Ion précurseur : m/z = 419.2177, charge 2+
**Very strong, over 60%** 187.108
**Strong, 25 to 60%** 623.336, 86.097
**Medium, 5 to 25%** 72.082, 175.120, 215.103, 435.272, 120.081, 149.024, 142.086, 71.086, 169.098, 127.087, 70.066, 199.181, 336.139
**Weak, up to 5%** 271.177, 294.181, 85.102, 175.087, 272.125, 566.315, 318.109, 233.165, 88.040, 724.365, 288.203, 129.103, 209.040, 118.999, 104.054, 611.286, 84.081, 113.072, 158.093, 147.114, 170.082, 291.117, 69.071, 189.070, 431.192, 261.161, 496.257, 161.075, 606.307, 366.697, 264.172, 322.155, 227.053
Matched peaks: y1 175.120; y2 288.203; y3 435.272; y4 566.315; y5 623.336; b2 215.103; b3 272.125; y1-NH3 158.093; y2-NH3 271.177; y5-NH3 606.307; a1 88.040; a2 187.108; int. GM-CO 161.075; int. GM 189.070; int. FL-CO 233.165; int. FL 261.161; int. GMF 336.139; V immonium 72.082; L/I immonium 86.097; M immonium 104.054; F immonium 120.081
Assignment: DVGMFLR, almost certain
Modified residues: none
Calculated mass: 836.4215 Da
Precursor mass error: -0.7 ppm
From protein: DUF3074 domain-containing protein (FUG_LOCUS257887, A0A2H3FTC4)
Protein positions: 288-294
Order not shown by the fragments: D1-V2

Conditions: Sample organism: Fusarium graminearum. Sample details: extract: stress granule-enriched fraction. Proteolytic enzyme: trypsin. For these measurements the instrument was Q Exactive.